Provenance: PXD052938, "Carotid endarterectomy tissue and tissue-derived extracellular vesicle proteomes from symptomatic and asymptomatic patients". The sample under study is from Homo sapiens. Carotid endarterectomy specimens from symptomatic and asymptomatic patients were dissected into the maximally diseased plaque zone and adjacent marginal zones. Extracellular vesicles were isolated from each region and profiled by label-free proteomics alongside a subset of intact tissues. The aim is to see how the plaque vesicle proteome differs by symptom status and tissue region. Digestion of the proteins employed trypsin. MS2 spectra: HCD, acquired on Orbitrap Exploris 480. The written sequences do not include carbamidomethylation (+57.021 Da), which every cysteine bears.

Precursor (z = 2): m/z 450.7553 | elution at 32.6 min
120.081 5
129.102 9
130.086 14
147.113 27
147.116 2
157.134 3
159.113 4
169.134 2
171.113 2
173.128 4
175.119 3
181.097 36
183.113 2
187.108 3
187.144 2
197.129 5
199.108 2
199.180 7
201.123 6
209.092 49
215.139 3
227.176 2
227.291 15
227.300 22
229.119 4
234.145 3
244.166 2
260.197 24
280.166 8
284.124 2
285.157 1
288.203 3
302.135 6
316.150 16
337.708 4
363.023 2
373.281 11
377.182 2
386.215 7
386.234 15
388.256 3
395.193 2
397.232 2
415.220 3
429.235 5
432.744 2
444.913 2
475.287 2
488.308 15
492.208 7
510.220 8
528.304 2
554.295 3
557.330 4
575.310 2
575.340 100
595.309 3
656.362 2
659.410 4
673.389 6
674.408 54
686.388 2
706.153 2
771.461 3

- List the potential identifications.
  EPVSDILK (firm, 99%)

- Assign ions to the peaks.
  m/z 147.113: y1
m/z 260.197: y2
m/z 373.281: y3
m/z 488.308: y4
m/z 575.340: y5
m/z 674.408: y6
m/z 337.708: y6^2+
m/z 771.461: y7
m/z 386.234: y7^2+
m/z 129.102: y1-H2O
m/z 130.086: y1-NH3
m/z 557.330: y5-H2O
m/z 209.092: b2-H2O
m/z 395.193: b4-H2O
m/z 510.220: b5-H2O
m/z 199.108: a2
m/z 159.113: internal VS-CO
m/z 169.134: internal PV-CO
m/z 187.108: internal VS
m/z 197.129: internal PV
m/z 199.180: internal IL-CO
m/z 201.123: internal DI-CO
m/z 227.176: internal IL
m/z 229.119: internal DI
m/z 284.124: internal VSD-H2O
m/z 302.135: internal VSD
m/z 316.150: internal SDI
m/z 415.220: internal VSDI
m/z 429.235: internal SDIL